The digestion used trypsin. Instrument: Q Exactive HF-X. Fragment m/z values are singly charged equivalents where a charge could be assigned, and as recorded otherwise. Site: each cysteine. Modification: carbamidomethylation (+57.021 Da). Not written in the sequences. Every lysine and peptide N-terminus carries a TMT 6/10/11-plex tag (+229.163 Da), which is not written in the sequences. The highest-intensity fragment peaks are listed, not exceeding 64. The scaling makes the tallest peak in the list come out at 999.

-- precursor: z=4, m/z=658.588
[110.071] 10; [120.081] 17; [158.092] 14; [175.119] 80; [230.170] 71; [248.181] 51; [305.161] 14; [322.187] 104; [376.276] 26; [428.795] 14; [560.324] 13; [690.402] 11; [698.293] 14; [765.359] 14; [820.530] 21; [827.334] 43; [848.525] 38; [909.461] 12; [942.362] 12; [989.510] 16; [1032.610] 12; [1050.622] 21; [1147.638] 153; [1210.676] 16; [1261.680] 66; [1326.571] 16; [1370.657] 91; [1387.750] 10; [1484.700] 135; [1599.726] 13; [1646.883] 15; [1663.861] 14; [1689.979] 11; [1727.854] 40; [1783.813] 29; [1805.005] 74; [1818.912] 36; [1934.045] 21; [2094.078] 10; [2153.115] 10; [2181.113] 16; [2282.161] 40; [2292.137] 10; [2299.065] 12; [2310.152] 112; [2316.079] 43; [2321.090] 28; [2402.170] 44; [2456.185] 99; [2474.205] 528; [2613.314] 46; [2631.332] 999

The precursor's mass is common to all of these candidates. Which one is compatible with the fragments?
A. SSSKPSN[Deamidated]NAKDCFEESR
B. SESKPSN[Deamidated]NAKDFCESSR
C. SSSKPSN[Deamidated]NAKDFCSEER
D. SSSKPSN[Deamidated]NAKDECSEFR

D, namely SSSKPSN[Deamidated]NAKDECSEFR. Matched b and y ions: 13 for A, 1 for B, 13 for C and 19 for D.

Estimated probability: 0.98
Explained peaks: y1 175.119, y2 322.187, y5 698.293, y6 827.334, y7 942.362, y9 1370.657, y10 1484.700, y11 1599.726, y13 1783.813, b4 848.525, b6 1032.610, b7 1147.638, b8 1261.680, b10 1689.979, b11 1805.005, b12 1934.045, b13 2094.078, b14 2181.113, b15 2310.152, y1-NH3 158.092, y2-NH3 305.161, b15-H2O 2292.137, a4 820.530, a14 2153.115, a15 2282.161, precursor 2631.332, imm(F) 120.081, cleaved tag 230.170